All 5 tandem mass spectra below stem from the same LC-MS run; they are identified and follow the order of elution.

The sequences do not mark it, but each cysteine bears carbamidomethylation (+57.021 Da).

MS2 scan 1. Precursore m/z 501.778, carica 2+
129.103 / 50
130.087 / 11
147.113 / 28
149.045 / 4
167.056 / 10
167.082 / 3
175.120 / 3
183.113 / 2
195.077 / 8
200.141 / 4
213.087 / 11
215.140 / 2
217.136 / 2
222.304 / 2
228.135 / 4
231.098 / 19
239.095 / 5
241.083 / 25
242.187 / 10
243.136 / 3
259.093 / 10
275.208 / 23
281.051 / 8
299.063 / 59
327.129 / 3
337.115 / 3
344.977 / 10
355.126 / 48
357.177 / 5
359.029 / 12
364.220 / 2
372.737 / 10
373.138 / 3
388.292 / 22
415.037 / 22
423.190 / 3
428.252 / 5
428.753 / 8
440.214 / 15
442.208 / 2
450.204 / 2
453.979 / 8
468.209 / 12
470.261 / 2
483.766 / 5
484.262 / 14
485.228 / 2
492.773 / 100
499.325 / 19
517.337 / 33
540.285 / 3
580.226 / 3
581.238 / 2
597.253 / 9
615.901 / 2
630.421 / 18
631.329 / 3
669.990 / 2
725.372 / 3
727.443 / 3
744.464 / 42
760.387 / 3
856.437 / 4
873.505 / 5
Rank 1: EENLELKK
Reliability: firm
Not ruled out: -
Cleavages seen: 7 of 7; From protein: TNFAIP3-interacting protein 1 (TNIP1, Q15025)
Annotated peaks:
- 492.773: precursor-H2O++
- 129.103: y1-H2O
- 355.126: b3-H2O
- 744.464: y6
- 517.337: y4
- 147.113: y1
- 241.083: b2-H2O
- 275.208: y2
- 388.292: y3
- 499.325: y4-H2O
- 231.098: a2
- 630.421: y5
- 468.209: b4-H2O
- 130.087: y1-NH3
- 242.187: int. LK
- 259.093: b2
- 372.737: y6++
- 597.253: b5-H2O
- 873.505: y7
- 428.252: y7-H2O++
- 357.177: int. ENL
- 856.437: b7
- 228.135: int. NL
- 200.141: int. NL-CO
- 243.136: int. LE
- 373.138: b3
- 727.443: y6-NH3
- 215.140: int. LE-CO
- 364.220: y6-NH3++
- 470.261: int. NLEL

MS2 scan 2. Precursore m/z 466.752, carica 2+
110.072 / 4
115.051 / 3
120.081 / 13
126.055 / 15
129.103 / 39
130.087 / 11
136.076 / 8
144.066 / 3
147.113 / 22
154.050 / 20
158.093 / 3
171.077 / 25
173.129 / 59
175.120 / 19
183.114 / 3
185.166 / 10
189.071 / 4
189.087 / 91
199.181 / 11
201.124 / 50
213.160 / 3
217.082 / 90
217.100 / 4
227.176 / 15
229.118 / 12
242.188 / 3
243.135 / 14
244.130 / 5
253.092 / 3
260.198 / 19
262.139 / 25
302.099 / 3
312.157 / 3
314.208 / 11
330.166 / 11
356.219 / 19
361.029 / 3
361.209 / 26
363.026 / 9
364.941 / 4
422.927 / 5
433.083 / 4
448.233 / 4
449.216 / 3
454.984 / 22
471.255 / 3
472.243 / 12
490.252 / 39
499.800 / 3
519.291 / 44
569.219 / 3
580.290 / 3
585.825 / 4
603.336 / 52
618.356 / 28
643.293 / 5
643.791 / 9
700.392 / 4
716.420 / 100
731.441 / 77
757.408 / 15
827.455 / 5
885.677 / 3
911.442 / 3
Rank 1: SELLEVN(deam)K
Reliability: firm
Not ruled out: -
Cleavages seen: 6 of 7; From protein: TNFAIP3-interacting protein 1 (TNIP1, Q15025)
Annotated peaks:
- 716.420: y6
- 189.087: a2
- 217.082: b2
- 603.336: y5
- 201.124: int. EV-CO
- 490.252: y4
- 129.103: y1-H2O
- 361.209: y3
- 262.139: y2
- 147.113: y1
- 356.219: int. ELL
- 227.176: int. LL
- 243.135: int. EL
- 229.118: int. EV
- 472.243: y4-H2O
- 330.166: b3
- 130.087: y1-NH3
- 199.181: int. LL-CO
- 827.455: y7-H2O
- 244.130: y2-H2O
- 312.157: b3-H2O

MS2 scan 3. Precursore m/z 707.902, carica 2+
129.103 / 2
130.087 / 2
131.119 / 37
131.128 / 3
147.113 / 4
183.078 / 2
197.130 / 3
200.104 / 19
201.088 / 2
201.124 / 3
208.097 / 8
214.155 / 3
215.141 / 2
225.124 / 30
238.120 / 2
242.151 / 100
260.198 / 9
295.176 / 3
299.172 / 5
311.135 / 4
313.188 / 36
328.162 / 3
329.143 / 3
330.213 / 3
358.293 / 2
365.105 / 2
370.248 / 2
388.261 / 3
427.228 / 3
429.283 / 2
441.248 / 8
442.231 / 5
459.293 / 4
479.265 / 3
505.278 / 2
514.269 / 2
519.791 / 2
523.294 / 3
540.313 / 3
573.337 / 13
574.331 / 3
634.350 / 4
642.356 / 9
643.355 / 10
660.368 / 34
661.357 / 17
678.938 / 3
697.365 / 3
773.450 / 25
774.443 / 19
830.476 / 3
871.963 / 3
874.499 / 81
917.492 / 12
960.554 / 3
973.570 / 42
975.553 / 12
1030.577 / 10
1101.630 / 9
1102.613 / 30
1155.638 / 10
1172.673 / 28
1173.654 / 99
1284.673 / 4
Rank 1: LQAQ(deam)VTLSNAQLK
Reliability: firm
Not ruled out: -
Cleavages seen: 11 of 12; From protein: TNFAIP3-interacting protein 1 (TNIP1, Q15025)
Annotated peaks:
- 242.151: b2
- 1173.654: y11
- 874.499: y8
- 973.570: y9
- 313.188: b3
- 660.368: y6
- 1102.613: y10
- 225.124: b2-NH3
- 773.450: y7
- 200.104: int. QA
- 573.337: y5
- 1155.638: y11-H2O
- 260.198: y2
- 442.231: b4
- 459.293: y4
- 147.113: y1
- 1284.673: y12-NH3
- 427.228: int. NAQL
- 388.261: y3
- 523.294: b5-H2O
- 197.130: int. TL-H2O
- 295.176: b3-H2O
- 214.155: a2
- 201.124: int. VT
- 370.248: y3-H2O
- 130.087: y1-NH3
- 129.103: y1-H2O
- 215.141: int. TL
- 201.088: int. AQ(deam)

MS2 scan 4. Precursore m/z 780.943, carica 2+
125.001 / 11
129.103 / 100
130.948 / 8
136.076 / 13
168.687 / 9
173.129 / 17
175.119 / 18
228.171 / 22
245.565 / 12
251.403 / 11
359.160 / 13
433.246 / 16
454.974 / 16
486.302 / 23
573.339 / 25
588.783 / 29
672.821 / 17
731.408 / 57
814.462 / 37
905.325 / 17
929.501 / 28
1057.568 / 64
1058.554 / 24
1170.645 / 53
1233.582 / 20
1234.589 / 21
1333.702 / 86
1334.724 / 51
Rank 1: VKYLQDQLSPLTR
Reliability: firm
Not ruled out: -
Cleavages seen: 8 of 12; From protein: TNFAIP3-interacting protein 1 (TNIP1, Q15025)
Annotated peaks:
- 1333.702: y11
- 1057.568: y9
- 731.408: y12++
- 1170.645: y10
- 929.501: y8
- 573.339: y5
- 1058.554: b9-NH3
- 486.302: y4
- 228.171: b2
- 175.119: y1
- 136.076: imm Y

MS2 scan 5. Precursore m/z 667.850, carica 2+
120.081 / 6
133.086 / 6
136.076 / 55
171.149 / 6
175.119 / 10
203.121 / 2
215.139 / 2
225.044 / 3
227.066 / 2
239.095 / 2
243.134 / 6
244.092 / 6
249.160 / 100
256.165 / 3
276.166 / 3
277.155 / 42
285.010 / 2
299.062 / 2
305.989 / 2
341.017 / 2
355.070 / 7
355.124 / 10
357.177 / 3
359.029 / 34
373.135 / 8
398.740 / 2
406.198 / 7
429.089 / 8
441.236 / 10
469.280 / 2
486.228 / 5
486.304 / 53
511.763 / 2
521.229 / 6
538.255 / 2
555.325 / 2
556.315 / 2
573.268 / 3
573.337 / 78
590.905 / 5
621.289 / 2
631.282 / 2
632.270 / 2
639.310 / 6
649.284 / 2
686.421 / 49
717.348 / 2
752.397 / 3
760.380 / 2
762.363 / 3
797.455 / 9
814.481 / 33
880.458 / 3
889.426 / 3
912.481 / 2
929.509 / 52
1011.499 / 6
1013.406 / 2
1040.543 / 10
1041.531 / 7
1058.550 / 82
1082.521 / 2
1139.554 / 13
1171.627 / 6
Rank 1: YLQ(deam)DQLSPLTR
Reliability: firm
Not ruled out: -
Cleavages seen: 9 of 10; From protein: TNFAIP3-interacting protein 1 (TNIP1, Q15025)
Annotated peaks:
- 249.160: a2
- 1058.550: y9
- 573.337: y5
- 136.076: imm Y
- 486.304: y4
- 929.509: y8
- 686.421: y6
- 277.155: b2
- 814.481: y7
- 1040.543: y9-H2O
- 175.119: y1
- 797.455: y7-NH3
- 373.135: int. Q(deam)DQ
- 1041.531: b9-H2O
- 406.198: b3
- 521.229: b4
- 243.134: int. LQ(deam)
- 1171.627: y10
- 244.092: int. DQ
- 276.166: y2
- 357.177: int. DQL
- 762.363: b6
- 649.284: b5
- 621.289: a5
- 469.280: y4-NH3
- 215.139: int. LT
- 912.481: y8-NH3
- 556.315: y5-NH3
- 555.325: y5-H2O
- 398.740: y7-H2O++

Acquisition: Taxon: Homo sapiens. Digestion protease: trypsin. Fragmented by HCD.